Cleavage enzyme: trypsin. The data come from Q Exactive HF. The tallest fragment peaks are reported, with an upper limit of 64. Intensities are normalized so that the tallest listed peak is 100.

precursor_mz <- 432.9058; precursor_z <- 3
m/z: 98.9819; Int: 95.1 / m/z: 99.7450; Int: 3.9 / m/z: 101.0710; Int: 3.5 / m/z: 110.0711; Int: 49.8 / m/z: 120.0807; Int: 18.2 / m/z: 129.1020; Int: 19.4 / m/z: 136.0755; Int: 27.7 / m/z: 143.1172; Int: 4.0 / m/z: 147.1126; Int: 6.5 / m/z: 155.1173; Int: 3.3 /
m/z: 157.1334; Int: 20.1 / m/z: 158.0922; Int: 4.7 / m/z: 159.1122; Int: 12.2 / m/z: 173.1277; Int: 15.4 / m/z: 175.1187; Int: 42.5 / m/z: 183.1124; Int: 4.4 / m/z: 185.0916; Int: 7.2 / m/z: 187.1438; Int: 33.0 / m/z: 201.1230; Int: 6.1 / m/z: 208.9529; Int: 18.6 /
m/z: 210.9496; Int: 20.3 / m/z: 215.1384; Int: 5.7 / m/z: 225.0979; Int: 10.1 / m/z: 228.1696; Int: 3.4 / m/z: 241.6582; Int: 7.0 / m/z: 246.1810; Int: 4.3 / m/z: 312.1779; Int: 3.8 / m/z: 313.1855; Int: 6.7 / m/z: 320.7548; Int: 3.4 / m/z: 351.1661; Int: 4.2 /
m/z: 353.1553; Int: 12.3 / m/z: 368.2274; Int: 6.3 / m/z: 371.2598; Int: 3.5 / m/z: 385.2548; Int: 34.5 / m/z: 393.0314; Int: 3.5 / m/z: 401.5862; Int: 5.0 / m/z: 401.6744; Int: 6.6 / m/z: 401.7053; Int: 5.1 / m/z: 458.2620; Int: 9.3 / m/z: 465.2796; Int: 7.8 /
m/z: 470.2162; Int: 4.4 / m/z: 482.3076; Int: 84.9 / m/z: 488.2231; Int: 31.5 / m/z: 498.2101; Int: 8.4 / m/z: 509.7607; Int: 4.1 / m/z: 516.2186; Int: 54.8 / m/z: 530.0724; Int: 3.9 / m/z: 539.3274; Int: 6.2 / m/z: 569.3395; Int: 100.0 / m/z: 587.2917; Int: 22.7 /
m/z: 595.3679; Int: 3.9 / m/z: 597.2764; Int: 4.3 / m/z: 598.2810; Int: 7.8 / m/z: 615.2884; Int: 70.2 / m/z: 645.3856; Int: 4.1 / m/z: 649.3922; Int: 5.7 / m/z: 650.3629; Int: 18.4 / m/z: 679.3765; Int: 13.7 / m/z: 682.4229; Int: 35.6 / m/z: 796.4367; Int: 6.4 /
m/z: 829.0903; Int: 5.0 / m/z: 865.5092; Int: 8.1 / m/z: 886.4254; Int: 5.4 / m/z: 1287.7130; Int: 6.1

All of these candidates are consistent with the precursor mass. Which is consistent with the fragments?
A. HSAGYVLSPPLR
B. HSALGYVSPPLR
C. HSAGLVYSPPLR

HSAGYVLSPPLR, candidate A. b and y ions that find a matching peak: 10 for A, 6 for B and 7 for C.

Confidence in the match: near certain, 99%
What each peak is:
m/z 110.0711: immonium H
m/z 136.0755: immonium Y
m/z 158.0922: y1-17
m/z 173.1277: internal LS-28
m/z 175.1187: y1
m/z 183.1124: internal LS-18
m/z 185.0916: internal SP
m/z 201.1230: internal LS
m/z 225.0979: b2
m/z 241.6582: y4^2+
m/z 353.1553: b4
m/z 368.2274: y3-17
m/z 385.2548: y3
m/z 465.2796: y4-17
m/z 482.3076: y4
m/z 488.2231: a5
m/z 498.2101: b5-18
m/z 516.2186: b5
m/z 569.3395: y5
m/z 587.2917: a6
m/z 597.2764: b6-18
m/z 615.2884: b6
m/z 682.4229: y6